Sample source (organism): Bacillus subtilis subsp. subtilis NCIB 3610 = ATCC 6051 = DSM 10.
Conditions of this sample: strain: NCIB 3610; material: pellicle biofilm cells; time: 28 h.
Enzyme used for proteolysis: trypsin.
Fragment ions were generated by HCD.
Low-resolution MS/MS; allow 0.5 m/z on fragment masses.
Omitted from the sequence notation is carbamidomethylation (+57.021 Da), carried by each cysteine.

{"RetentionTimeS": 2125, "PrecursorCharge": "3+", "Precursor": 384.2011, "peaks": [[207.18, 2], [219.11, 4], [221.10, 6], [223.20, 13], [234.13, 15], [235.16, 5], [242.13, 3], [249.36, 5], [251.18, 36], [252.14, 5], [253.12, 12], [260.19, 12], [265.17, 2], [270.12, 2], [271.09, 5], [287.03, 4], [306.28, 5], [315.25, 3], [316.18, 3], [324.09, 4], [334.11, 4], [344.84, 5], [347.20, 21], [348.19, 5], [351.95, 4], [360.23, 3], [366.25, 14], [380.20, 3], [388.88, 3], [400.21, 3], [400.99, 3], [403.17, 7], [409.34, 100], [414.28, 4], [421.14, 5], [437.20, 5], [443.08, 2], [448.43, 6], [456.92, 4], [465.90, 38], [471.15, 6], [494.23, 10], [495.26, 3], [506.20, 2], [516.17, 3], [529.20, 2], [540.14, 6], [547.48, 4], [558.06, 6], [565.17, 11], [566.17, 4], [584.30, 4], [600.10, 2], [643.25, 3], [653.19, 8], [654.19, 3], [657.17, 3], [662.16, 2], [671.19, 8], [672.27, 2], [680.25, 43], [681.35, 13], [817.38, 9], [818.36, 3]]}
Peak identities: 221.10 [b2]; 242.13 [y2-H2O]; 260.19 [y2]; 334.11 [b3]; 347.20 [y3]; 409.34 [y7(2+)]; 465.90 [y8(2+)]; 471.15 [b4]; 494.23 [y4]; 495.26 [y4 13C]; 565.17 [y5]; 566.17 [y5 13C]; 657.17 [b6]; 680.25 [y6]; 681.35 [y6 13C]; 817.38 [y7]; 818.36 [y7 13C]
Best candidate: GYLHDAFSLK
Reliability: 0.99
Mods: none; Calculated mass: 1149.5819 Da; Precursor error: -0.3 ppm; Share of listed intensity explained: 53%; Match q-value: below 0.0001; Protein's organism: Bacillus subtilis; Precursor neutral mass: 1149.581 Da